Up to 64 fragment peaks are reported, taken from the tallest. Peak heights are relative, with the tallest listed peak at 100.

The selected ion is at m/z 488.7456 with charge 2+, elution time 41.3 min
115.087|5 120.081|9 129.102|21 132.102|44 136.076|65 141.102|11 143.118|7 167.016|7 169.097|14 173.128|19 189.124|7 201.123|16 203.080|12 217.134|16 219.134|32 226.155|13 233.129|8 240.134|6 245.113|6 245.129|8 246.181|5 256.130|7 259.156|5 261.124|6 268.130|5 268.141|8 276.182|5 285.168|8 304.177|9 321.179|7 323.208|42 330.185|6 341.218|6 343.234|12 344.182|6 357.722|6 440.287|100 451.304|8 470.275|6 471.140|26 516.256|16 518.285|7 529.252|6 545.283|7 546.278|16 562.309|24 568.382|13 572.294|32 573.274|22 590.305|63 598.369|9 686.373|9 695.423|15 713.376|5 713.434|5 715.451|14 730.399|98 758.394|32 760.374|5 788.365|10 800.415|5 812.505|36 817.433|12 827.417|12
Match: RFPDGTNGL
Certainty: 0.90
Close rivals: -
Calculated mass: 975.4774 Da
Error: -0.8 ppm
Share of listed intensity explained: 12%
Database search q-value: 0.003
Source protein: Cbp/p300-interacting transactivator 2 (CITED2, Q99967)
Location: 12-20
Species: Homo sapiens
Observed mass: 975.477 Da
Order not shown by the fragments: R1-F2, P3-D4, T6-N7
Peak identities:
y1: 132.102
b5: 573.274
b4: 516.256
b7: 788.365
b2: 304.177
immonium F: 120.081
y2: 189.124
a5: 545.283
a2: 276.182
a7: 760.374

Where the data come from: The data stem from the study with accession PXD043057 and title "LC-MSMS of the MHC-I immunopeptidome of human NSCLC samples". Species sampled: Homo sapiens. Experimental condition: material: lung tumor tissue; clinical group: non-small cell lung carcinoma; extract: MHC class I immunoprecipitation (W6/32), eluted peptides. The analysis was done without digesting the sample with a protease. Spectra from orbitrap.